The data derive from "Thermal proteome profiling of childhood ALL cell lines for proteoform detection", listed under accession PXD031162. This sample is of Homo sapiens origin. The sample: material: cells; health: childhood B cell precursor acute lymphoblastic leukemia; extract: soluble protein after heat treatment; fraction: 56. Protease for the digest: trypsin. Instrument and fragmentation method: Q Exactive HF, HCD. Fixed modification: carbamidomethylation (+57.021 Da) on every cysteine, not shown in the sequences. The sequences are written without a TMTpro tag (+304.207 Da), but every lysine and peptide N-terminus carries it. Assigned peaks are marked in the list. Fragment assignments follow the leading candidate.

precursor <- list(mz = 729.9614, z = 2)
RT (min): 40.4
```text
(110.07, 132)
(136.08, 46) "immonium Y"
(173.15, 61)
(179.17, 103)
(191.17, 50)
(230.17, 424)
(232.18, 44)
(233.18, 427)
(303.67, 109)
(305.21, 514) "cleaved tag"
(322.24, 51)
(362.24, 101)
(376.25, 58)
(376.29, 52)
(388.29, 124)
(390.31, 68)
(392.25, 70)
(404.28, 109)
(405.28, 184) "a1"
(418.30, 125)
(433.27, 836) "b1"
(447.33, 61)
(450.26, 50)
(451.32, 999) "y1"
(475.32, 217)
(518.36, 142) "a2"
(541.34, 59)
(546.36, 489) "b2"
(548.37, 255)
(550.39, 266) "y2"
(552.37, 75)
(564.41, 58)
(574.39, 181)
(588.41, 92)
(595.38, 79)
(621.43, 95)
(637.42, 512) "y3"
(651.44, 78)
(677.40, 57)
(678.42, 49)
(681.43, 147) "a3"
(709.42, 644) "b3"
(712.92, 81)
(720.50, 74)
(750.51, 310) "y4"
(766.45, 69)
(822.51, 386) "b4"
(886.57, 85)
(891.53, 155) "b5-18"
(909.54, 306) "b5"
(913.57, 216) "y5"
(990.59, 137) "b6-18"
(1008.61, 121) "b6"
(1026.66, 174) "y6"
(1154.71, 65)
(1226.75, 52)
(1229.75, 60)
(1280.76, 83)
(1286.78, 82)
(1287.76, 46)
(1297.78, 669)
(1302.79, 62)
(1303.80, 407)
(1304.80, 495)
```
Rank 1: QLYLSVK
Certainty: 99%
Mods: only the fixed ones
Formula: C56[13C]14H117N11[15N]4O17
Monoisotopic mass: 1457.9103 Da
Explained intensity: 53%
Cleavages seen: 6 of 6
Protein match: Histone-lysine N-methyltransferase EHMT2 (EHMT2, Q96KQ7)
Observed mass: 1457.908 Da